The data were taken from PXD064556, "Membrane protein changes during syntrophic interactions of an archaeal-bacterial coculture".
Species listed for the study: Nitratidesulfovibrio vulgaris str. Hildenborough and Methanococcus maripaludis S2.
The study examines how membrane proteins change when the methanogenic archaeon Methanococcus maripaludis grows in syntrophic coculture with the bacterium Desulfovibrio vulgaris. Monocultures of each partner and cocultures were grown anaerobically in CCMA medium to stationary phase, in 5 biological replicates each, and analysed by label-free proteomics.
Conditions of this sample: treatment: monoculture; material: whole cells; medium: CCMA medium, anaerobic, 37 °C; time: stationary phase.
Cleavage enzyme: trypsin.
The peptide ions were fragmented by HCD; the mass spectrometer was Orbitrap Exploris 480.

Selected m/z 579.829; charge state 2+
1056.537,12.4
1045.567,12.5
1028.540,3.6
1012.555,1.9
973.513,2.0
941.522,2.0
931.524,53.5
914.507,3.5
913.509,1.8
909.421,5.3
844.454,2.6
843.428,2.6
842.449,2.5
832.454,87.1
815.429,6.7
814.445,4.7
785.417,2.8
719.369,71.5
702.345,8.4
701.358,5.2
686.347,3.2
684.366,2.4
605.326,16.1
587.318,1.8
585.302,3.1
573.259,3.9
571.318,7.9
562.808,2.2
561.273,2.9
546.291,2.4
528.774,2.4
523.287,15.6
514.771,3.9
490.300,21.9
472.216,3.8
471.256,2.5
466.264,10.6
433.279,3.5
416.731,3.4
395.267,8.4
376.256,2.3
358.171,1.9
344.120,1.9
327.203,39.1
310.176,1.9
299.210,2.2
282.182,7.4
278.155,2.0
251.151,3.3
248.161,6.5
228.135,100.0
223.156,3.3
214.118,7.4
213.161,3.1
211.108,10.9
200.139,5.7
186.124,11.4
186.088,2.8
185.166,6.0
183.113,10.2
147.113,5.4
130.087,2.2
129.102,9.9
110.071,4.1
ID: LNVLNDGGKTK (very high)
Chemical formula: C49H87N15O17
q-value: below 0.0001
Precursor neutral mass: 1157.643 Da
Peak annotations:
mz,ion
129.102,y1-H2O
130.087,y1-NH3
147.113,y1
185.166,VL-CO internal
186.124,GK internal
200.139,a2
211.108,b2-NH3
213.161,VL internal
214.118,NV internal
228.135,b2
248.161,y2
299.210,a3
310.176,b3-NH3
327.203,b3
344.120,NDGG internal
358.171,DGGK internal
376.256,y3
416.731,y8^2
433.279,y4
466.264,y9^2
490.300,y5
514.771,y10-NH3^2
523.287,y10^2
571.318,parent-NH3^2
587.318,y6-H2O
605.326,y6
701.358,y7-H2O
702.345,y7-NH3
719.369,y7
814.445,y8-H2O
815.429,y8-NH3
832.454,y8
913.509,y9-H2O
931.524,y9
1028.540,y10-NH3
1045.567,y10